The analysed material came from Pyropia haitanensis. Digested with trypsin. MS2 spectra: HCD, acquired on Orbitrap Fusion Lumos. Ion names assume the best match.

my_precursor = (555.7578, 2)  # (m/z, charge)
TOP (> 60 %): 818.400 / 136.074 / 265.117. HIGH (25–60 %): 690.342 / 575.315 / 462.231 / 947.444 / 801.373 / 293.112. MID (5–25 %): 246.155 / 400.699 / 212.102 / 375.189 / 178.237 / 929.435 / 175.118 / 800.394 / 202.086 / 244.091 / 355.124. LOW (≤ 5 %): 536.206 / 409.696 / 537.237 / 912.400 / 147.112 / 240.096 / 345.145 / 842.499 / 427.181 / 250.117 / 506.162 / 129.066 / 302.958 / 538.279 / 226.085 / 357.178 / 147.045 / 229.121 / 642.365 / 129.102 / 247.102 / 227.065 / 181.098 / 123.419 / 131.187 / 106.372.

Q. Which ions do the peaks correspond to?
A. 175.12 is y1+ | 246.16 is y2+ | 462.23 is y4+ | 575.32 is y5+ | 690.34 is y6+ | 818.40 is y7+ | 947.44 is y8+ | 293.11 is b2+ | 536.21 is b4+ | 800.39 is y7-H2O+ | 801.37 is y7-NH3+ | 400.70 is y7-H2O++ | 929.44 is y8-H2O+ | 265.12 is a2+ | 244.09 is internal QD | 357.18 is internal QDL | 136.07 is immonium Y

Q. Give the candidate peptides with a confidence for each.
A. YEQDLSEAR
Est. probability: 99%
Close rivals: none

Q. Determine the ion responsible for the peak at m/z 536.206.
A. Peak m/z 536.206 -> b4+: the first 4 residues (YEQD), charge 1+.

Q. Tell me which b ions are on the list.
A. b2 and b4.

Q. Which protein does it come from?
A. ATP synthase subunit b', chloroplastic (atpG, M9PQX2), residues 77 to 85.

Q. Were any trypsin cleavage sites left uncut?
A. There are none.